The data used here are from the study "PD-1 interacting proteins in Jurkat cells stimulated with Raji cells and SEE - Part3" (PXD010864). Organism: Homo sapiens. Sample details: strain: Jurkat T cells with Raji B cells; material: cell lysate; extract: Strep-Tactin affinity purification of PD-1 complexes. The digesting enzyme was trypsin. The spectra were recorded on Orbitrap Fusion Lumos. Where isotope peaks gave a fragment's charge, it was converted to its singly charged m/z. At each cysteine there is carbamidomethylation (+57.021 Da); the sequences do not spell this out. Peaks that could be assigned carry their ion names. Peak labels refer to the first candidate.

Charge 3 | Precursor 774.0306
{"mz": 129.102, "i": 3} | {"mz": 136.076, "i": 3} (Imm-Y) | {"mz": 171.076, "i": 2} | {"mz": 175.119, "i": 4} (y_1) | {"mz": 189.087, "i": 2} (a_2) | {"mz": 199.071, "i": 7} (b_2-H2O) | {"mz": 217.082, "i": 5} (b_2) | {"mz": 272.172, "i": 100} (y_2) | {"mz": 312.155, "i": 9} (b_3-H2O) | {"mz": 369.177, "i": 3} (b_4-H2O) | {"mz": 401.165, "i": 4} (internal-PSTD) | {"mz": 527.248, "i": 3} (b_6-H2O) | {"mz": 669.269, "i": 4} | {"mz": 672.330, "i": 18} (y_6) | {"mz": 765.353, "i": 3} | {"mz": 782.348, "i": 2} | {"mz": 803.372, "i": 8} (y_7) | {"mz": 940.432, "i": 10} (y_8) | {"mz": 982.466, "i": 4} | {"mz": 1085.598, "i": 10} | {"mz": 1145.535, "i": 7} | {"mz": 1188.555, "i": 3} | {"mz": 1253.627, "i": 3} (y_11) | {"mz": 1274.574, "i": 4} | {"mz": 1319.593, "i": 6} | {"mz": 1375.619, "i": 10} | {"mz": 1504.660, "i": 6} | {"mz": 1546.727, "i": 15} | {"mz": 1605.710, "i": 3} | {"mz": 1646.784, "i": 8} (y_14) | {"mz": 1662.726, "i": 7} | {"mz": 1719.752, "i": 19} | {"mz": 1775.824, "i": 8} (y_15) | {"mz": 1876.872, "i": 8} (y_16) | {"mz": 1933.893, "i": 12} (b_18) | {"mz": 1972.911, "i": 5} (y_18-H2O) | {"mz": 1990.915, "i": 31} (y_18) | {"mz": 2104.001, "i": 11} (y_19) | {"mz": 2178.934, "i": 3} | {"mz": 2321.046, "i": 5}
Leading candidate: ESLGGTETEYSLLHMPSTDPR
Confidence: 0.99
Modified residues: none
Molecular formula: C98H154N26O37S
Theoretical neutral mass: 2319.0689 Da
Error: +0.5 ppm
Explained intensity: 69%
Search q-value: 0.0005
Protein: Germinal center-associated signaling and motility protein (GCSAM, Q8N6F7)
Organism: Homo sapiens
Residues whose order the peaks leave open: E1-S2, T8-Y10, S11-L13, P16-T18